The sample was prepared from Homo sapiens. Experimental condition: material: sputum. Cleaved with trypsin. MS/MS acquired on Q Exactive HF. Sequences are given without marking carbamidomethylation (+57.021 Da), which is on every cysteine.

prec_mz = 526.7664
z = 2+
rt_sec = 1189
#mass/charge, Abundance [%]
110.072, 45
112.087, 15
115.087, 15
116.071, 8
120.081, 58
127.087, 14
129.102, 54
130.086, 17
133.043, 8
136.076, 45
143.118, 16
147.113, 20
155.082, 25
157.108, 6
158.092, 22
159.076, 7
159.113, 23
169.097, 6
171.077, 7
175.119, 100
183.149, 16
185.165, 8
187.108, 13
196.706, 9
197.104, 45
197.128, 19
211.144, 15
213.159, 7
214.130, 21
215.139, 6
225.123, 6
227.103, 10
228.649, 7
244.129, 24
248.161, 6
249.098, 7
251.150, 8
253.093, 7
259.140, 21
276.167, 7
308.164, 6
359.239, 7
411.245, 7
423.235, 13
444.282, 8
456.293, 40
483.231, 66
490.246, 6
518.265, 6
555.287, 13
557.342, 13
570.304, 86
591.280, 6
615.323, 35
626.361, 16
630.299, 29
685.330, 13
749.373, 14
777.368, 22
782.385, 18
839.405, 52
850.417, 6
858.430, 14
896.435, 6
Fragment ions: y1 +R = 175.12 | y2 +T = 276.17 | y3 +F = 423.24 | y4 +F = 570.30 | y5 +D = 685.33 | y6 +P = 782.39 | y7 +G = 839.41 | b2 +GR = 214.13 | b5 +GPD = 483.23 | b6 +F = 630.30 | b7 +F = 777.37 | y1-H2O = 157.11 | y1-NH3 = 158.09 | y2-NH3 = 259.14 | b2-NH3 = 197.10 | a7 = 749.37 | int GP-CO = 127.09 | int GP = 155.08 | imm R-NH3 = 112.09 | imm F = 120.08
First choice: GRGPDFFTR
How sure: very high
Share of listed intensity explained: 51%
Bond coverage: 7 of 8
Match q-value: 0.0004
Taxon: Homo sapiens
Neutral mass: 1051.518 Da
Specificity: one end was not made by the enzyme